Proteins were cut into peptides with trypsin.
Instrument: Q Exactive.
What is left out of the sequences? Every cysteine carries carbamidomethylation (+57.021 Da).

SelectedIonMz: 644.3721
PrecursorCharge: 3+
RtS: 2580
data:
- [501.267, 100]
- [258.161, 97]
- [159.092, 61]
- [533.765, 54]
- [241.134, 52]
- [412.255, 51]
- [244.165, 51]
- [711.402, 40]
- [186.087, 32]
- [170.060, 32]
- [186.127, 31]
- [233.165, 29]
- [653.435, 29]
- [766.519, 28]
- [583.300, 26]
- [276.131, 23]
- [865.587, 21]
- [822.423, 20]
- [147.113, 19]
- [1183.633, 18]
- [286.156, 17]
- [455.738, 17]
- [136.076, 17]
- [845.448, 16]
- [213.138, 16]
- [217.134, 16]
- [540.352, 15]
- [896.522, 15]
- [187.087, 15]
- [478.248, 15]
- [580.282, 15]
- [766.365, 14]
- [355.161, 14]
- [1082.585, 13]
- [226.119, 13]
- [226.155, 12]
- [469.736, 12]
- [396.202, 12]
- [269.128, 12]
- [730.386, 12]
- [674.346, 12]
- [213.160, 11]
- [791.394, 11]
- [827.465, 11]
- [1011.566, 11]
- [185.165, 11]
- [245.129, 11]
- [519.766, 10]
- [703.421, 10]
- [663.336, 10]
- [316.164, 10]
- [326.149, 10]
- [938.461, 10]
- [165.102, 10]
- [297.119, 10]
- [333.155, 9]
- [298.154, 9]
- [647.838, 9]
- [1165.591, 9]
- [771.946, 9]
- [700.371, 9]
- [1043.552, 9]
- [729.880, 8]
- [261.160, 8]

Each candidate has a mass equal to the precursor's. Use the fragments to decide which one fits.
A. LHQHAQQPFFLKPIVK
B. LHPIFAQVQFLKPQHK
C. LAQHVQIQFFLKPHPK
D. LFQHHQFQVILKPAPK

The answer is D. Counting the matched b and y ions gives 2 for A, 1 for B, 2 for C and 18 for D.

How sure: high
Explained peaks:
m/z 147.113: y1
m/z 244.165: y2
m/z 412.255: y4
m/z 540.352: y5
m/z 653.435: y6
m/z 766.519: y7
m/z 865.587: y8
m/z 703.421: y12++
m/z 771.946: y13++
m/z 261.160: b2
m/z 663.336: b5
m/z 791.394: b6
m/z 396.202: b6++
m/z 938.461: b7
m/z 469.736: b7++
m/z 533.765: b8++
m/z 1165.591: b9
m/z 583.300: b9++
m/z 226.155: y2-H2O
m/z 827.465: y14-NH3++
m/z 233.165: a2
Likely interfering peptide: WVGQFQTADGKPIPQEK/3 at m/z 643.67, with b2 286.156, y4 501.267, y6 711.402, y8 896.522, y10 1082.585, y11 1183.633